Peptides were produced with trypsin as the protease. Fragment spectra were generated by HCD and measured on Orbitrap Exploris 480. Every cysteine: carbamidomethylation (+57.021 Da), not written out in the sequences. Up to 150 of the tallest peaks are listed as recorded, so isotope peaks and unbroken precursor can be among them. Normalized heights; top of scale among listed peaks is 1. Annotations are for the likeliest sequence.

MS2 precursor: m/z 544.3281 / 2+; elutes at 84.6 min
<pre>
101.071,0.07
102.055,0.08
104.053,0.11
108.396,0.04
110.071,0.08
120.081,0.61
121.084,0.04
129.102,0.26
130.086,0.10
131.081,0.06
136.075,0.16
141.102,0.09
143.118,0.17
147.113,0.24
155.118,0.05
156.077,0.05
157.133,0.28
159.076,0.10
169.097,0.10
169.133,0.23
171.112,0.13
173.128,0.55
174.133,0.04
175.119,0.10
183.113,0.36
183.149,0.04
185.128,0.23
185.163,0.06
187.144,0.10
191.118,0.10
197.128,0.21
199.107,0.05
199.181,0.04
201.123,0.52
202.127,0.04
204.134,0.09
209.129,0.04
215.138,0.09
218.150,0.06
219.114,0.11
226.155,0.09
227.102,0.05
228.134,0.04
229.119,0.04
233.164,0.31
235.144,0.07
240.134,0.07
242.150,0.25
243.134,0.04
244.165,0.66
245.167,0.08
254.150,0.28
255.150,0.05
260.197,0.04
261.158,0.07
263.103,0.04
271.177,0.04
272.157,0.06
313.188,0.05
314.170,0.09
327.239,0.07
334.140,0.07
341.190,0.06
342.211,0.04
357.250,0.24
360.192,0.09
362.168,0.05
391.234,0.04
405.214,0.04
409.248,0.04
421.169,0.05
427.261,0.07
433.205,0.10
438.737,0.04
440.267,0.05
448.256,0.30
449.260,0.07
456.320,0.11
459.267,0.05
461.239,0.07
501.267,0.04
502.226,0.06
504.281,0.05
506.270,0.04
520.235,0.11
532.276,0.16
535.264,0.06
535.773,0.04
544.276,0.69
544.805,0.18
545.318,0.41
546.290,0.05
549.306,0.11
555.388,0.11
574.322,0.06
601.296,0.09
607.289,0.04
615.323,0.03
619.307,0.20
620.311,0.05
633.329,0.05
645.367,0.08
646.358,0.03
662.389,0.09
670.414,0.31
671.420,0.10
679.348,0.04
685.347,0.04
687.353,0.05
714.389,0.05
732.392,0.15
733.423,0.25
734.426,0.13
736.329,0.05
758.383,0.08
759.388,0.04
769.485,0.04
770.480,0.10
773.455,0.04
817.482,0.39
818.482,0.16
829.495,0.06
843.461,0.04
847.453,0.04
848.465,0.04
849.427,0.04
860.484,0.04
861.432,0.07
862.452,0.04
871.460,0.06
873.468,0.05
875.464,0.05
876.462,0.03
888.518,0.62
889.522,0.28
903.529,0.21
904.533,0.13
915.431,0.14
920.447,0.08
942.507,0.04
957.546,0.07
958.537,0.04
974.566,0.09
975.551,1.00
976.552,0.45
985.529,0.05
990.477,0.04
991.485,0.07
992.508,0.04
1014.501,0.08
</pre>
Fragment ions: imm. F = 120.081; imm. F 13C = 121.084; y(1)-H2O = 129.102; y(1)-NH3 = 130.086; y(1) = 147.113; a(2) = 157.133; b(2) = 185.128; y(2) = 204.134; b(3) = 242.150; internal AGLA = 313.188; y(4) = 448.256; y(4) 13C = 449.260; y(5)-NH3 = 532.276; y(5) = 549.306; y(6) = 662.389; y(7) = 733.423; y(7) 13C = 734.426; y(9) = 903.529; y(9) 13C = 904.533; y(10)-NH3 = 957.546; y(10) = 974.566
ID: LAGLALTPFGK
Probability correct: 0.99
Alternatives: nothing close
Formula: C52H86N12O13; Bond coverage: 9 of 10; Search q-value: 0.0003; Measured neutral mass: 1086.642 Da
Probable co-eluting peptide: ISAFDVVLPK [z=2] - b(2) = 201.123; y(2) = 244.165; y(3) = 357.250; y(4) = 456.320; y(5) = 555.388; b(6) = 633.329; y(6) = 670.414; b(7) = 732.392; y(7) = 817.482; y(8) = 888.518; y(9) = 975.551